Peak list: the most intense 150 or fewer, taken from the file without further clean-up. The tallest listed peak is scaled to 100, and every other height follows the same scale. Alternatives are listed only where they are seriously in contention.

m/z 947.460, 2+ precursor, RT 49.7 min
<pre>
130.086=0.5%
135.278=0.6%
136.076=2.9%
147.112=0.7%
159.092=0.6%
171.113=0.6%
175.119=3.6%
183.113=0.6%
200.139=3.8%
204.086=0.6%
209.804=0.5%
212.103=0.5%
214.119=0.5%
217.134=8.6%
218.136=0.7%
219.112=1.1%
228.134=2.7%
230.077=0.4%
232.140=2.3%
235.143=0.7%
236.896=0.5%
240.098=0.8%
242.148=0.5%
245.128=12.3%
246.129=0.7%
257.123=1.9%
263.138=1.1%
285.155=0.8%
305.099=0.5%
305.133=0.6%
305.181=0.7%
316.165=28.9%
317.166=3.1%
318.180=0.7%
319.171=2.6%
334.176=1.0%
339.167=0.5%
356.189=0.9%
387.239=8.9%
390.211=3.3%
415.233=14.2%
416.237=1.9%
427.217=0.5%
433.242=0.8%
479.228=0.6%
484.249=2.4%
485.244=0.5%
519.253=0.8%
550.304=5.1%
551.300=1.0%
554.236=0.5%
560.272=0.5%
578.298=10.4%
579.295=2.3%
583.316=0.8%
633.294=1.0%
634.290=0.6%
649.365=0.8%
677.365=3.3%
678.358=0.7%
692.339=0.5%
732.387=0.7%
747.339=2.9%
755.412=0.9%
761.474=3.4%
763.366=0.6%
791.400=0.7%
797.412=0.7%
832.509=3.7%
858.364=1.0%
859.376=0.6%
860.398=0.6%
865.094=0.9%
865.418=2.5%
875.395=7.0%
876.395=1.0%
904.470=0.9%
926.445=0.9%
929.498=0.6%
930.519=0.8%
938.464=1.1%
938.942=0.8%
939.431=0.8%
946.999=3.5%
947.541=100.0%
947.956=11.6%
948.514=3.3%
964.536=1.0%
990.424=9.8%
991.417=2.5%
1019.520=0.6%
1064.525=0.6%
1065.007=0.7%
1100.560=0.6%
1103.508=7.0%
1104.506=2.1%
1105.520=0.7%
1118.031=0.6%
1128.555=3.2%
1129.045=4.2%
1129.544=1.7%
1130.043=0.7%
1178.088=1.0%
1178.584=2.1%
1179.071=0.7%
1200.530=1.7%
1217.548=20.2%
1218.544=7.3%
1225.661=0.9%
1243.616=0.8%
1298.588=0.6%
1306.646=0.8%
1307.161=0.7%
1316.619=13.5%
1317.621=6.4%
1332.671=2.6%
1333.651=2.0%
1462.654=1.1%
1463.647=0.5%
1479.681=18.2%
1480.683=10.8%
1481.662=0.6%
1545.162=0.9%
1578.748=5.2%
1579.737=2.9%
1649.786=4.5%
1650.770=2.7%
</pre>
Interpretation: PFAVYVNLDQNNEASGR
Posterior probability: 99%
Close rivals: n/a
Monoisotopic mass: 1892.9017 Da
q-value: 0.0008
From protein: Glucosidase II subunit alpha (PSYICH_LOCUS11686, A0A9P0D693)
Taxon: Psylliodes chrysocephalus
Peptide ends: one end was not made by the enzyme
Assigned peaks:
| m/z | ion |
|---|---|
| 175.119 | y1 |
| 232.140 | y2 |
| 319.171 | y3 |
| 390.211 | y4 |
| 519.253 | y5 |
| 633.294 | y6 |
| 747.339 | y7 |
| 875.395 | y8 |
| 990.424 | y9 |
| 1103.508 | y10 |
| 1217.548 | y11 |
| 1316.619 | y12 |
| 1479.681 | y13 |
| 1578.748 | y14 |
| 1649.786 | y15 |
| 245.128 | b2 |
| 316.165 | b3 |
| 415.233 | b4 |
| 578.298 | b5 |
| 677.365 | b6 |
| 1019.520 | b9 |
| 858.364 | y8-NH3 |
| 1200.530 | y11-NH3 |
| 1462.654 | y13-NH3 |
| 1243.616 | b11-H2O |
| 217.134 | a2 |
| 387.239 | a4 |
| 550.304 | a5 |
| 938.942 | precursor-NH3++ |
| 171.113 | internal AV |
| 200.139 | internal NL-CO |
| 214.119 | internal VN |
| 219.112 | internal FA |
| 228.134 | internal NL |
| 235.143 | internal VY-CO |
| 263.138 | internal VY |
| 318.180 | internal FAV |
| 334.176 | internal AVY |
| 433.242 | internal AVYV |
| 136.076 | Imm-Y |
| 218.136 | a2 M+1 |
| 246.129 | b2 M+1 |
| 317.166 | b3 M+1 |
| 416.237 | b4 M+1 |
| 876.395 | y8 M+1 |
| 1104.506 | y10 M+1 |
| 1218.544 | y11 M+1 |
| 1317.621 | y12 M+1 |
| 1463.647 | y13-NH3 M+1 |
| 1480.683 | y13 M+1 |

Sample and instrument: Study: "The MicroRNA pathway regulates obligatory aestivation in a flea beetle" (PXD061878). Taxon: Psylliodes chrysocephalus. Sample conditions: material: whole body, adult females (pool of 4). The protease used was trypsin. Acquisition: HCD on Q Exactive.